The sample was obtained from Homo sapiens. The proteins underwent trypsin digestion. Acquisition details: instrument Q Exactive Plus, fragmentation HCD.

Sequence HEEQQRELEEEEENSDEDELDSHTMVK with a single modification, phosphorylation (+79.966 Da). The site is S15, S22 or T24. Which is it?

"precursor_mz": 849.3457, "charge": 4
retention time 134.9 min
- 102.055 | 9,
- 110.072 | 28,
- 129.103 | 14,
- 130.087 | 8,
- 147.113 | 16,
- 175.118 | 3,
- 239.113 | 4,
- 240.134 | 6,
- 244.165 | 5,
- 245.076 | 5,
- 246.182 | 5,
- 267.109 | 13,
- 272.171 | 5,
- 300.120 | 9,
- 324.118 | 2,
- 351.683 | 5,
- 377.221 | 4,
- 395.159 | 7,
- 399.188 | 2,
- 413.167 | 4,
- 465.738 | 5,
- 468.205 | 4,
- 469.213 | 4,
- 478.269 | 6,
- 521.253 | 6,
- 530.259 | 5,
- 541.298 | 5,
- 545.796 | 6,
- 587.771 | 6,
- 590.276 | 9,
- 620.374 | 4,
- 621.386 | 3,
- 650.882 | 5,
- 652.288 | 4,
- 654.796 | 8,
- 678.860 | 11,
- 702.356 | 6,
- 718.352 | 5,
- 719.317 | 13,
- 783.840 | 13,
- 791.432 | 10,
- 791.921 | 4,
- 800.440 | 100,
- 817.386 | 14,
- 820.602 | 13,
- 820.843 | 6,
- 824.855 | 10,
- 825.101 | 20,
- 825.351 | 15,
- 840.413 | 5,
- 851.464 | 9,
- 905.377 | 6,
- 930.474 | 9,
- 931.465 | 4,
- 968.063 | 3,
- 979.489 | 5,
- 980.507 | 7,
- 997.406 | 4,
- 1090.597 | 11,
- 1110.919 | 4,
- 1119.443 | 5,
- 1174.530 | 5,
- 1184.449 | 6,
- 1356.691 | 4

S15, not S22, is consistent with y(6)+ at 702.356, y(7)+ at 817.386 and y(8)+ at 930.474. Looking at y(4)+ at 478.269, y(7)+ at 817.386 and y(8)+ at 930.474, the match is with S15, not with T24. Localized to S15: HEEQQRELEEEEENS(ph)DEDELDSHTMVK.

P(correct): 99%
Explained peaks: 102.055: Imm-E, 110.072: Imm-H, 129.103: y(1)-H2O+, 130.087: y(1)-NH3+, 147.113: y(1)+, 239.113: a(2)+, 246.182: y(2)+, 267.109: b(2)+, 351.683: y(6)++, 377.221: y(3)+, 465.738: y(8)++, 469.213: b(7)++, 478.269: y(4)+, 521.253: y(9)-H2O++, 530.259: y(9)++, 587.771: y(10)++, 590.276: b(9)++, 652.288: y(11)++, 654.796: b(10)++, 702.356: y(6)+, 719.317: b(11)++, 783.840: b(12)++, 817.386: y(7)+, 824.855: parent-H3PO4++++, 825.101: parent-H3PO4++++ 13C, 825.351: parent-H3PO4++++ 13C2, 905.377: b(14)++, 930.474: y(8)+, 997.406: b(16)-H3PO4++, 1110.919: b(17)++, 1119.443: b(18)-H3PO4++, 1174.530: y(10)+